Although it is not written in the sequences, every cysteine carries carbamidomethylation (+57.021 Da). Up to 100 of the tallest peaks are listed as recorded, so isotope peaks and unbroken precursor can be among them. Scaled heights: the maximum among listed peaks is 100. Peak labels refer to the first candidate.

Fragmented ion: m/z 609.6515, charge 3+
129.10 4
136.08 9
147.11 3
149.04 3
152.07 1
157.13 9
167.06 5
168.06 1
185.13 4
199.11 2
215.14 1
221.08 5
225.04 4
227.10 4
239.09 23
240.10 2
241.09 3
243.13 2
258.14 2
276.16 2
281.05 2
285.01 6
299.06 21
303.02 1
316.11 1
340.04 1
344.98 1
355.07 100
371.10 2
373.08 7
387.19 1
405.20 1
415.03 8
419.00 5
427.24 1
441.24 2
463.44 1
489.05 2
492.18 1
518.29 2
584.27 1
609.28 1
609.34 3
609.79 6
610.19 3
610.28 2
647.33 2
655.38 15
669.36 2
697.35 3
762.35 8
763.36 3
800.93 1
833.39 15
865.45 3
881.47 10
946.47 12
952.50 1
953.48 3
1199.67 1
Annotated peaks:
mz,ion
147.11,y1+ +K
276.16,y2+ +E
405.20,y3+ +E
518.29,y4+ +L
647.33,y5+ +E
762.35,y6+ +D
833.39,y7+ +A
946.47,y8+ +L
185.13,b2+ +AL
655.38,b6+
881.47,b8+ +PE
441.24,b8++
129.10,y1-H2O+
258.14,y2-H2O+
387.19,y3-H2O+
157.13,a2+
316.11,int. ADE
Suggested sequence: ALIKDNPELADELEEK (secure, 99%)
Formula: C79H131N19O30; Monoisotopic mass: 1825.9309 Da; Precursor error: +1.0 ppm; Explained intensity: 26%; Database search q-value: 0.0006; Source protein: Protein RecA (recA, A5FLA2); Position in protein: 309-324

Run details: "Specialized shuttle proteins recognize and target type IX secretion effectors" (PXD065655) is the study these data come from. The sample was sourced from Flavobacterium johnsoniae. Conditions of this sample: strain: CJ1827 (streptomycin-resistant derivative of ATCC 17061); material: cell lysate; medium: Casitone Yeast Extract (CYE); extract: anti-GFP co-immunoprecipitation after DSSO cross-linking. Protease: trypsin. The mass spectrometer used for acquisition was Q Exactive Plus. The peak lists were processed by MaxQuant, which moves fragments of known charge to their 1+ m/z.